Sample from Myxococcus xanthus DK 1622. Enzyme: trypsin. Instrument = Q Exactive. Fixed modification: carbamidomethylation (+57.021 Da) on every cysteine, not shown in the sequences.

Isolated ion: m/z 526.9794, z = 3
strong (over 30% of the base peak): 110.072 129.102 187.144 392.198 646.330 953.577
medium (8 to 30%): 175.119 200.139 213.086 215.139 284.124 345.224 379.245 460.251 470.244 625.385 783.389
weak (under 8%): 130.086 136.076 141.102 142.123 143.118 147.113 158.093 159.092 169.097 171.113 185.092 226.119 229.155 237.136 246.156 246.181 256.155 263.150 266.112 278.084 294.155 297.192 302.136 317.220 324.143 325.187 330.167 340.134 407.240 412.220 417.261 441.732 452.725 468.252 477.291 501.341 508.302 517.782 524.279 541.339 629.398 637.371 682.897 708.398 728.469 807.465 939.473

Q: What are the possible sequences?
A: TLDPAKPQVQALAVK, near certain, 99%

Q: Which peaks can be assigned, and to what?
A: 129.102 [y1-H2O], 130.086 [y1-NH3], 147.113 [y1], 187.144 [a2], 215.139 [b2], 229.155 [y2-NH3], 246.181 [y2], 284.124 [internal DPA], 297.192 [internal PAK], 317.220 [y3], 325.187 [internal PQV], 330.167 [b3], 412.220 [internal DPAK], 417.261 [y12+++], 477.291 [y9++], 501.341 [y5], 524.279 [internal PQVQA], 541.339 [y10++], 625.385 [y12++], 629.398 [y6], 637.371 [internal PQVQAL], 682.897 [y13++], 708.398 [b14-NH3++], 728.469 [y7], 953.577 [y9]